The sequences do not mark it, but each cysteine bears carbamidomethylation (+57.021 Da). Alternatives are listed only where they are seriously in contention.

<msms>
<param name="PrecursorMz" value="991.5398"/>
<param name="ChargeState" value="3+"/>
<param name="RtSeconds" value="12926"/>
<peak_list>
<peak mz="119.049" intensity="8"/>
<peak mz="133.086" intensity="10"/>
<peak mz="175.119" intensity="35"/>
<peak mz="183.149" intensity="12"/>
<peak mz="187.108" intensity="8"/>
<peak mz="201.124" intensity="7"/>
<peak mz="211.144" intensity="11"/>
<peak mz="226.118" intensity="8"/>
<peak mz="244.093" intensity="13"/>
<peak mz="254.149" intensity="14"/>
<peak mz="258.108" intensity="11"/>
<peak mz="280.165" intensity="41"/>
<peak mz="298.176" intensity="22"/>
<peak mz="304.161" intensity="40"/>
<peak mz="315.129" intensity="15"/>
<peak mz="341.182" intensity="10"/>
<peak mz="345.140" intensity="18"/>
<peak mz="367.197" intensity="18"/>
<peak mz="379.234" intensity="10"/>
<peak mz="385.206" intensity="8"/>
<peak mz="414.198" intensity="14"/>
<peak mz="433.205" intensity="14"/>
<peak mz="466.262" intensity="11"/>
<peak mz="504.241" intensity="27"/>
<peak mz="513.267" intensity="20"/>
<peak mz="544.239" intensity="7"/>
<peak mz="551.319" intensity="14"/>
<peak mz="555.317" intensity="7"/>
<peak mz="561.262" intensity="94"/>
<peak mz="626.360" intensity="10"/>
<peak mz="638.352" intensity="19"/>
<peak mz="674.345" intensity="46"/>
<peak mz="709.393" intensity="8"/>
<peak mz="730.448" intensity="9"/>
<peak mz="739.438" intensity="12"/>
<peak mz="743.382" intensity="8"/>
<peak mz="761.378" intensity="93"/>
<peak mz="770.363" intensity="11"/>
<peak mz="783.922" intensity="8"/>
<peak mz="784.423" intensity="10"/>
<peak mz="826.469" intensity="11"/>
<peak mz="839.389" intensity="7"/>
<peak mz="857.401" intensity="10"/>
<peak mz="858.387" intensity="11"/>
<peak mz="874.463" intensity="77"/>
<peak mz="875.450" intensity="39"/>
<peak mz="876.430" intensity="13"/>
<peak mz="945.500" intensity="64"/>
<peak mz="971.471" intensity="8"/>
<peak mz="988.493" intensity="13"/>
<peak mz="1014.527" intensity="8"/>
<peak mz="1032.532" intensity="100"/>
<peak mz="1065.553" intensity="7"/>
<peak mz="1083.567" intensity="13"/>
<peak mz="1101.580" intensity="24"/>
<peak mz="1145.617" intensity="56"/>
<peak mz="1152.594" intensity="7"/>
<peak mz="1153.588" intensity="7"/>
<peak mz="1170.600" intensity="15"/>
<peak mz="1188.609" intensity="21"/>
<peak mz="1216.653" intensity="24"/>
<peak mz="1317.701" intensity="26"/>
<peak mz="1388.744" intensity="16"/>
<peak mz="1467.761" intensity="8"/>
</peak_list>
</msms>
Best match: SSTSPTTNVLLSPLSVATALSALSLGAEQ[Deamidated]R (99%)
Chemical formula: C127H218N34O47 | Calculated mass: 2971.5714 Da | Matched intensity: 69% | Bond coverage: 16 of 29 | Protein match: Pigment epithelium-derived factor (SERPINF1, P36955) | Location: 70-99 | Protein's organism: Homo sapiens | Neutral mass: 2971.598 Da | Order taken from the database: S1-L10, P13-V16, L25-G26
Assigned peaks:
  1032.532 y10
  761.378 y7
  874.463 y8
  945.500 y9
  1145.617 y11
  674.345 y6
  280.165 int LSP-H2O
  304.161 y2
  175.119 y1
  504.241 y4
  1317.701 y13
  1216.653 y12
  1101.580 b11
  298.176 int LSP
  1188.609 b12
  513.267 int PTTNV
  345.140 b4-H2O
  1388.744 y14
  1170.600 b12-H2O
  433.205 y3
  414.198 int PTTN
  1083.567 b11-H2O
  988.493 b10
  183.149 int PL-CO
  211.144 int PL
  258.108 b3-H2O
  858.387 b9-NH3
  857.401 b9-H2O
  1014.527 y10-H2O
  187.108 int SV
  385.206 int SPLS
  971.471 b10-NH3
  1467.761 b15-H2O
  544.239 y5-NH3
  201.124 int LS

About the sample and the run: Species sampled: Homo sapiens. Conditions of this sample: material: breast tumour tissue (FFPE) spiked with super-SILAC mix. The peptides come from proteins digested with trypsin. Fragmentation technique: HCD.